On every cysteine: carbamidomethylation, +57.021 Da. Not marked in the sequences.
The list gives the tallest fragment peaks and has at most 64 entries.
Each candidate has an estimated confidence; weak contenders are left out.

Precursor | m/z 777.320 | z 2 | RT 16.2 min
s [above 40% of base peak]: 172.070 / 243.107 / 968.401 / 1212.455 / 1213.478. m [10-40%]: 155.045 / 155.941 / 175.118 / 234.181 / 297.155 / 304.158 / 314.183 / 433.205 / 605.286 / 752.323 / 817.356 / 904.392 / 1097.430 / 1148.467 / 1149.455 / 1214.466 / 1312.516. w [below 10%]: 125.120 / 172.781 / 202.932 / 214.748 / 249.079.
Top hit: GNAVDESEM[Oxidation]TAEER
Match probability: 0.99
Mods: oxidation on M9
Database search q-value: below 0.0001
Protein match: LIM zinc-binding domain-containing protein (tag-273, A0A061AD47)
Protein positions: 528-541
Taxon: Caenorhabditis elegans
Precursor neutral mass: 1552.625 Da
Stretches of unproven order: G1-N2, S7-E8, T10-A11
Fragment annotation: 155.05 -> b2-NH3, 172.07 -> b2, 175.12 -> y1, 243.11 -> b3, 304.16 -> y2, 433.21 -> y3, 605.29 -> y5, 752.32 -> y6, 904.39 -> y8-CH4SO, 968.40 -> y8, 1097.43 -> y9, 1148.47 -> y10-CH4SO, 1212.46 -> y10

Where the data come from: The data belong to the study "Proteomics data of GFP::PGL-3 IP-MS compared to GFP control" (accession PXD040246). The sample comes from Caenorhabditis elegans. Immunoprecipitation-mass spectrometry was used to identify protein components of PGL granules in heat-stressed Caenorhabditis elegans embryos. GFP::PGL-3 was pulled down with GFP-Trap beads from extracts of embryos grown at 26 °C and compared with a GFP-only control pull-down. Sample details: material: embryos; treatment: heat stress (26 °C); extract: GFP-Trap immunoprecipitation. The digest was prepared with trypsin. Instrument used: Orbitrap Exploris 480. Fragmentation used: HCD.